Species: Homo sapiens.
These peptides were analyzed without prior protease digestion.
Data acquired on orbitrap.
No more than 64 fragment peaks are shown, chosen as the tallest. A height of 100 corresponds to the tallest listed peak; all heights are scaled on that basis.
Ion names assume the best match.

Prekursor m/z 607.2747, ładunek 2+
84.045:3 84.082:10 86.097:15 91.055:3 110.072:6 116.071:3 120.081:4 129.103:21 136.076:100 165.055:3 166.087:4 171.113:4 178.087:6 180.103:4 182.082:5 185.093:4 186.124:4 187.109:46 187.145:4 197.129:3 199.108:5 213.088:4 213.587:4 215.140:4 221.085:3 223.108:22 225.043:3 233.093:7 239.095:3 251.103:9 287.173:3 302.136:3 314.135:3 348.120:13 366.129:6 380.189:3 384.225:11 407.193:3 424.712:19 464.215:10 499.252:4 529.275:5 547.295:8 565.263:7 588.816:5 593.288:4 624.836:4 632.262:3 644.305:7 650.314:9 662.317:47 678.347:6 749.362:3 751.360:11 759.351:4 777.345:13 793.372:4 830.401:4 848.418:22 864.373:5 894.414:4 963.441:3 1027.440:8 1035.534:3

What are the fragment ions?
{"187.11": "y(2) +PA", "302.14": "y(3) +D", "593.29": "y(5) +KY", "650.31": "y(6) +G", "751.36": "y(7) +T", "848.42": "y(8) +P", "424.71": "y(8)(2+)", "963.44": "y(9) +D", "251.10": "b(2) +YS", "366.13": "b(3) +D", "1027.44": "b(9)", "830.40": "y(8)-18", "233.09": "b(2)-18", "348.12": "b(3)-18", "894.41": "b(8)-18", "223.11": "a(2)", "171.11": "int PT-28", "185.09": "int DP-28", "186.12": "int GK", "199.11": "int PT", "213.09": "int DP", "287.17": "int TGK", "314.14": "int DPT", "384.23": "int PTGK", "407.19": "int KYD", "464.22": "int GKYD", "662.32": "int PTGKYD", "84.08": "immonium K-17", "136.08": "immonium Y"}

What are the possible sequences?
#1 YSDPTGKYDPA (99%)

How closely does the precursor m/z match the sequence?
The calculated m/z is 607.2722, so the error is +4.1 ppm.

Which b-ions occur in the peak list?
b2, b3 and b9.

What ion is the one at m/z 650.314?
The peak at m/z 650.314 belongs to y(6), i.e. the last 6 residues (GKYDPA), charge 1+.